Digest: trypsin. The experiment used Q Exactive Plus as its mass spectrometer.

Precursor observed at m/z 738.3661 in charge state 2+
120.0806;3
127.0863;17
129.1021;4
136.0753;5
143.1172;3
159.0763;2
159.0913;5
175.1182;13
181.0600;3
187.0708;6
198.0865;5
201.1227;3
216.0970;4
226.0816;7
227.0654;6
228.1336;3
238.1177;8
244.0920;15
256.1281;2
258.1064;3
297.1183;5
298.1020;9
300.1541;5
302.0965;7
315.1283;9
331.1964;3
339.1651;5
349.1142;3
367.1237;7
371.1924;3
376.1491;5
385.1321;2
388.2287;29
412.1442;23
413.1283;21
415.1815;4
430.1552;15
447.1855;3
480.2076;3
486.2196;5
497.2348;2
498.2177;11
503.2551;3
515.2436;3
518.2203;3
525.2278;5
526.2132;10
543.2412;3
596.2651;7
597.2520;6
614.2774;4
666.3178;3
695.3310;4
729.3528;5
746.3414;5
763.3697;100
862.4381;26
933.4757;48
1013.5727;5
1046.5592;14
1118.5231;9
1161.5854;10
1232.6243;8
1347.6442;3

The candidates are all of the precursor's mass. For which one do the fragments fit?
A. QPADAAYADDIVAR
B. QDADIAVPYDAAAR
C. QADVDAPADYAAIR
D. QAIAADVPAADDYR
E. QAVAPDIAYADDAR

Pick B, QDADIAVPYDAAAR. Series b and y, matched ions: 2 for A, 16 for B, 4 for C, 2 for D and 2 for E.

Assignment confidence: 90%
Annotated peaks:
- 763.3697: y7+
- 933.4757: y9+
- 388.2287: y4+
- 862.4381: y8+
- 412.1442: b4-H2O+
- 413.1283: b4-NH3+
- 430.1552: b4+
- 244.0920: b2+
- 1046.5592: y10+
- 175.1182: y1+
- 526.2132: b5-NH3+
- 1161.5854: y11+
- 298.1020: b3-NH3+
- 315.1283: b3+
- 1232.6243: y12+
- 302.0965: internal DAD
- 226.0816: b2-H2O+
- 596.2651: b6-H2O+
- 597.2520: b6-NH3+
- 187.0708: internal DA
- 227.0654: b2-NH3+
- 136.0753: Imm-Y
- 746.3414: y7-NH3+
- 300.1541: internal ADI
- 525.2278: b5-H2O+
- 376.1491: internal PYD
- 729.3528: p-H2O++
- 297.1183: b3-H2O+
- 695.3310: b7-H2O+
- 415.1815: internal DADI
- 614.2774: b6+
- 216.0970: a2+
- 515.2436: a5+
- 543.2412: b5+
- 371.1924: internal ADIA
- 518.2203: internal PYDAA
- 258.1064: internal DAA
- 1347.6442: y13+
- 447.1855: internal PYDA
- 503.2551: y5+
- 666.3178: y6+
- 159.0763: internal DA-CO